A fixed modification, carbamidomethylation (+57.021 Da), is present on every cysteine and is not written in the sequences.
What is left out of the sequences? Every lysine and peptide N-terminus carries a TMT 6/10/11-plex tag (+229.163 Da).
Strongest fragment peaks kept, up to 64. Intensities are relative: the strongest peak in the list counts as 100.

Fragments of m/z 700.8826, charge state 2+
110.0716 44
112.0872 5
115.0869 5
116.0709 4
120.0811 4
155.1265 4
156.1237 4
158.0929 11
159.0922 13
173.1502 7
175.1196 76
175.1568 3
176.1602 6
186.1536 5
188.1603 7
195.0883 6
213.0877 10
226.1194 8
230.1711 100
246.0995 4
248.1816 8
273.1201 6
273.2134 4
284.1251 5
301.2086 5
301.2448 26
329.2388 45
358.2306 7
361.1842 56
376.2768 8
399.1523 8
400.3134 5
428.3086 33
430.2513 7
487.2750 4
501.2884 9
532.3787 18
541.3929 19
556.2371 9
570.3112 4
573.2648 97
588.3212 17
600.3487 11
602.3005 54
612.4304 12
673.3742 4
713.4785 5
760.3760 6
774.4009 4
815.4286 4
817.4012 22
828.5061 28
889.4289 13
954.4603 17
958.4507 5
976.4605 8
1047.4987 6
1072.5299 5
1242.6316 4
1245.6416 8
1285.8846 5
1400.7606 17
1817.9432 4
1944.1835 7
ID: VVLATDPDADR, probability 0.99
Elemental formula: C57[13C]4H102N15[15N]O21
Theoretical neutral mass: 1399.7510 Da
Precursor mass error: -0.3 ppm
Explained intensity: 59%
Bond coverage: 8 of 10
Source protein: Glucose 1,6-bisphosphate synthase (PGM2L1, Q6PCE3)
Species: Homo sapiens
Residues whose order the peaks leave open: P7-D8, A9-D10
Fragment matches: 175.1196 is y1; 361.1842 is y3; 573.2648 is y5; 1072.5299 is y10; 329.2388 is b1; 428.3086 is b2; 541.3929 is b3; 612.4304 is b4; 713.4785 is b5; 828.5061 is b6; 158.0929 is y1-NH3; 273.1201 is y2-NH3; 556.2371 is y5-NH3; 301.2448 is a1; 400.3134 is a2; 1400.7606 is precursor; 213.0877 is internal DP; 284.1251 is internal PDA; 399.1523 is internal DPDA; 112.0872 is R-NH3 immonium; 230.1711 is intact tag

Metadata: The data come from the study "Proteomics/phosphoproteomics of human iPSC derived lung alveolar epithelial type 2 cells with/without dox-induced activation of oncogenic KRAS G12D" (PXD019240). Material from Homo sapiens was analysed. Experimental condition: strain: iPSC line with NKX2-1 GFP and SFTPC tdTomato reporters; material: iPSC-derived alveolar epithelial type 2 cells; genotype: doxycycline-inducible KRAS G12D in AAVS1; extract: whole proteome; tmt mix: doxycycline vs vehicle. The protease here was trypsin. The mass spectrometer used for acquisition was Q Exactive HF-X. Fragments with a clear isotope pattern were recalculated as singly charged ions.